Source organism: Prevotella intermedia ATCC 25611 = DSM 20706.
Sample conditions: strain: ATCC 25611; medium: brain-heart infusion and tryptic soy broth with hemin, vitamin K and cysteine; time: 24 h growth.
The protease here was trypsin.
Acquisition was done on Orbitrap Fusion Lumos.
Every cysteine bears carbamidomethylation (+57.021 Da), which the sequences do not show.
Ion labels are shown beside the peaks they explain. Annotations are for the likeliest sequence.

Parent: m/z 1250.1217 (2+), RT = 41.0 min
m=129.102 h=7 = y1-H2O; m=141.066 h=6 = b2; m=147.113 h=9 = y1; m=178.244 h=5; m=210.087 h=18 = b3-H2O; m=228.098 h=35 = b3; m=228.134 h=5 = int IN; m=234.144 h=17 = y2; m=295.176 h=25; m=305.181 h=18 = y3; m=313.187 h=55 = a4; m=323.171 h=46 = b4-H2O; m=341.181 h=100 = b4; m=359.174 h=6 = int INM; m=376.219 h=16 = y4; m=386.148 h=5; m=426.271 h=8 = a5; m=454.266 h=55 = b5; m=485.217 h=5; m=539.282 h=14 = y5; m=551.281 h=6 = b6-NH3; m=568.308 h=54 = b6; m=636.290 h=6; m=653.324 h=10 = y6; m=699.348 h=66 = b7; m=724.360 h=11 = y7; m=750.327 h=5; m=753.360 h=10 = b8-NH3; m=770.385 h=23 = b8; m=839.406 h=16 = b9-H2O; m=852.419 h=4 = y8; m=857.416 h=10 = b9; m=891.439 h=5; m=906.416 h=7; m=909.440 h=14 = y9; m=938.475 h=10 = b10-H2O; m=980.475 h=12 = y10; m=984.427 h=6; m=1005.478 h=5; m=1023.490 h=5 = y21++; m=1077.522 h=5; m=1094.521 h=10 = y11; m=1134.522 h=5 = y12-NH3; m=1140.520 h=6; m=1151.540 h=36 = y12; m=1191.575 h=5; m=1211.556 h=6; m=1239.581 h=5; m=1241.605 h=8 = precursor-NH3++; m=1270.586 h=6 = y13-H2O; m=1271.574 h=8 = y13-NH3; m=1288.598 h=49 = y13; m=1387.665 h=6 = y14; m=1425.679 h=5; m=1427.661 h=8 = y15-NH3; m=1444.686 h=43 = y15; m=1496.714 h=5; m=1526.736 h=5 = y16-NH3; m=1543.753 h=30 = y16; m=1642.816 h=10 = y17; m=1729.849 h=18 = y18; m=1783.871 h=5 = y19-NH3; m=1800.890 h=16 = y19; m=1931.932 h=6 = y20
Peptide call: (+26)-GGSIINMASVVGVHGNAGQANYAASK (0.90)
Mass error: -1.9 ppm; Backbone bonds with an ion: 24 of 25; Protein match: 3-oxoacyl-[acyl-carrier-protein] reductase (fabG, A0A0H5BA35); Residues: 135-160